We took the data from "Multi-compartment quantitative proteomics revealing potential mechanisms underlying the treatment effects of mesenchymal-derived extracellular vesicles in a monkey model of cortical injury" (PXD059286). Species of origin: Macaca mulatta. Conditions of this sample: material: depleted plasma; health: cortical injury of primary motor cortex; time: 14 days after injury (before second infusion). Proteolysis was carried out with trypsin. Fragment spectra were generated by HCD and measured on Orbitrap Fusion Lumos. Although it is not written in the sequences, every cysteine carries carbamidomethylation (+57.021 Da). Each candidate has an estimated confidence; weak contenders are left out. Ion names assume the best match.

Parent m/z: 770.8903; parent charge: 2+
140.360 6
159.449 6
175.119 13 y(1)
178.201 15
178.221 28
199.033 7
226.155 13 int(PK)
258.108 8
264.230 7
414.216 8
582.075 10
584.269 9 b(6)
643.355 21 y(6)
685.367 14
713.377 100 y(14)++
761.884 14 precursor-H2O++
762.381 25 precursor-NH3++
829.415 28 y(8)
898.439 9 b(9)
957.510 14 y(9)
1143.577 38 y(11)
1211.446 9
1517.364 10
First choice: DGPKGEKGEP[Oxidation]GQGLR
ID confidence: 0.35
Other possibilities: another sequence or form - 0.65
Measured neutral mass: 1539.766 Da